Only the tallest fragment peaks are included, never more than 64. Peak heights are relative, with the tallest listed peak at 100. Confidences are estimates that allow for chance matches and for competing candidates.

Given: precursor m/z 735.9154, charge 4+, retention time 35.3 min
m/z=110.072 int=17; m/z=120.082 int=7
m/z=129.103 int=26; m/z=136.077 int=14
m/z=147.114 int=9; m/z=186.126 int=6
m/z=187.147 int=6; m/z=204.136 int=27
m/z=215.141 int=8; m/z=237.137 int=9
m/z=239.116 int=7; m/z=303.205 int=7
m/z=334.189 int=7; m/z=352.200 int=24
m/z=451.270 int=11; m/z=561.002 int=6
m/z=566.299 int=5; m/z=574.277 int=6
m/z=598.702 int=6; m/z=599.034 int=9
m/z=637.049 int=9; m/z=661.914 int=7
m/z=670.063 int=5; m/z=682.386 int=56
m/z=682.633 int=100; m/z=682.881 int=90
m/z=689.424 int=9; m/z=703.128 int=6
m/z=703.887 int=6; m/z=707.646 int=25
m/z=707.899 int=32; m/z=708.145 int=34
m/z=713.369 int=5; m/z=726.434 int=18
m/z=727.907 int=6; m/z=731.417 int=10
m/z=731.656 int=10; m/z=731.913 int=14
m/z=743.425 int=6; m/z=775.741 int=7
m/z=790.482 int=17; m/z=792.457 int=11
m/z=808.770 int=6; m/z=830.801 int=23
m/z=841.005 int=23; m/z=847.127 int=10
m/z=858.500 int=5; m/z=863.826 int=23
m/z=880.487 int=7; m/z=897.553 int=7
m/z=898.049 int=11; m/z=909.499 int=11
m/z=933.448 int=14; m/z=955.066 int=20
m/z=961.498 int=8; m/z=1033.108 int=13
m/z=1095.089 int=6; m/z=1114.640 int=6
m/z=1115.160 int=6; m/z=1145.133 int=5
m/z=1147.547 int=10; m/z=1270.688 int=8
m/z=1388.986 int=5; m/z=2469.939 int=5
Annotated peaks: y1 147.114 | y2 204.136 | y3 303.205 | y12^2 661.914 | y13^2 726.434 | y14^2 790.482 | y15^2 841.005 | y15^3 561.002 | y16^2 897.553 | y16^3 598.702 | y17^2 955.066 | y17^3 637.049 | y18^3 670.063 | y19^2 1033.108 | y20^2 1114.640 | y20^3 743.425 | y21^3 792.457 | y22^3 830.801 | y23^3 863.826 | y24^3 909.499 | y25^4 707.646 | b2 215.141 | b3 352.200 | b4 451.270 | b5 566.299 | b6 713.369 | b8 933.448 | b10 1147.547 | b10^2 574.277 | b22^3 847.127 | y1-H2O 129.103 | y2-H2O 186.126 | b3-H2O 334.189 | a2 187.147 | precursor-H2O^4 731.417 | precursor-NH3^4 731.656 | HV internal 237.137 | TH internal 239.116 | Imm-H 110.072 | Imm-F 120.082 | Imm-Y 136.077 | y16^3 isotope 599.034 | y25^4 isotope 707.899 | y25^4 2nd isotope 708.145 | precursor-NH3^4 isotope 731.913 | y16^2 isotope 898.049
Peptide call: ITHVDFYGVDLTKEIQVRVPVEVVGK (99%)
Mods: none | Chemical formula: C135H218N34O39 | Calculated mass: 2939.6120 Da | Precursor mass error: +6.9 ppm | Intensity explained: 63% | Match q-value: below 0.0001 | Protein match: Large ribosomal subunit protein bL25 (rplY, A0A4P6HIM1) | Measured neutral mass: 2939.632 Da

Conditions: Experimental condition: material: cells; genotype: wild type; treatment: electron donor: ethanol; dose: 20 mM; medium: sulfate basal medium with cobalt and vitamin B12; time: mid-exponential phase. Protease: trypsin. Fragment spectra were generated by HCD and measured on Orbitrap Exploris 480.